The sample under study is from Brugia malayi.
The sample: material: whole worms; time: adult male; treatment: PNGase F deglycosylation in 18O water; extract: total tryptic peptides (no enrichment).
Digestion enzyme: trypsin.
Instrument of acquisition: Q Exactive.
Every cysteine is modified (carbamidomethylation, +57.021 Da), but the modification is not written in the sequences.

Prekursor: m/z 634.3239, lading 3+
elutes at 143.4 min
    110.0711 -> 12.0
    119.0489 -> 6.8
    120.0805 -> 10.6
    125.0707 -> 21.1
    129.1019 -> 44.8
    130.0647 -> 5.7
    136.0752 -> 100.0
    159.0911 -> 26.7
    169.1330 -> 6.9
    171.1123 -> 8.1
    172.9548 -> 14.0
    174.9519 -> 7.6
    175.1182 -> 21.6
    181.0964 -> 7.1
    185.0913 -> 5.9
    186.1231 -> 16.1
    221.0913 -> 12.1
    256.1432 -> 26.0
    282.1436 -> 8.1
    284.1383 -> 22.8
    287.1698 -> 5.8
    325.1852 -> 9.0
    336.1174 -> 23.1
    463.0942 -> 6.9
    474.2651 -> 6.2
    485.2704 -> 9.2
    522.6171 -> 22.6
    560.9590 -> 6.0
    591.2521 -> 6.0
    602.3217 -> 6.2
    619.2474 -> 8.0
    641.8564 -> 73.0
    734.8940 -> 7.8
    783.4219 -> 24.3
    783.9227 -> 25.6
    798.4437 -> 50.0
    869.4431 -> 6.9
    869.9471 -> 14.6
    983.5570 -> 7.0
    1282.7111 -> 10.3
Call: YGDPWPTTGKPVQALDR - confident
Modified residues: none | Molecular formula: C86H129N23O26 | Calculated mass: 1899.9479 Da | Matched intensity: 75% | Bonds covered: 10 of 16 | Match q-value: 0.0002 | Protein match: Bm2657 (Bm2657, A0A0H5S380) | Species: Brugia malayi | Measured neutral mass: 1899.950 Da | Residues the ladder does not order: P6-T8, G9-K10, P11-V12, A14-D16
Interpreted peaks:
- immonium Y, 136.08
- immonium W, 159.09
- y1, 175.12
- int GK, 186.12
- b2, 221.09
- int PW-28, 256.14
- int PW, 284.14
- int TGK, 287.17
- int PVQ, 325.19
- b3, 336.12
- y4, 474.27
- int PTTGK, 485.27
- y14^3, 522.62
- y15^3, 560.96
- a5, 591.25
- y5, 602.32
- b5, 619.25
- y12^2, 641.86
- y13^2, 734.89
- y14^2, 783.42
- y14^2 iso1, 783.92
- y7, 798.44
- y16^2, 869.44
- y9, 983.56
- y12, 1282.71